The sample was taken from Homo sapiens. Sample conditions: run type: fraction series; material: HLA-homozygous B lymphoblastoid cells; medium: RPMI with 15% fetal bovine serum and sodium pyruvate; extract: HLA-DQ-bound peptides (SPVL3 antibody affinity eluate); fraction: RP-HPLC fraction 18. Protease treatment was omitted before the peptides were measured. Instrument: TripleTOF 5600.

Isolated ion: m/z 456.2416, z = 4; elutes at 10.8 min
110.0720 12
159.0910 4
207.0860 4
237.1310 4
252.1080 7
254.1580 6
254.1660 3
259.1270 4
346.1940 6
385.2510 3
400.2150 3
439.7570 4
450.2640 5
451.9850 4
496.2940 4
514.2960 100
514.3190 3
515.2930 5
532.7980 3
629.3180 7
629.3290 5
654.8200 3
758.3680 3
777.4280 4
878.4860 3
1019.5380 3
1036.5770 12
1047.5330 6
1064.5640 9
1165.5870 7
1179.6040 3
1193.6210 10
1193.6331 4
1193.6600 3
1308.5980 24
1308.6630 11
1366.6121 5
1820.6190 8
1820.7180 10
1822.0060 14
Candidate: HNIKRTQWEDPRLE
Conf.: 90%
Mods: none | Molecular formula: C79H124N26O24 | Calculated monoisotopic mass: 1820.9282 Da | Error: +5.0 ppm | Intensity explained: 60% | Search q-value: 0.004 | Protein's organism: Homo sapiens | Order taken from the database: H1-N2, I3-Q7, P11-E14
Peak labels:
ion	m/z
imm H	110.07
imm W	159.09
b2+	252.11
y3-NH3+	400.22
b7++	439.76
parent-NH3++++	451.99
y4-H2O+	496.29
y4+	514.30
b8++	532.80
y5+	629.33
b10++	654.82
y6+	758.37
b7+	878.49
a8+	1036.58
b8-NH3+	1047.53
b8+	1064.56
b9+	1193.62
b10+	1308.66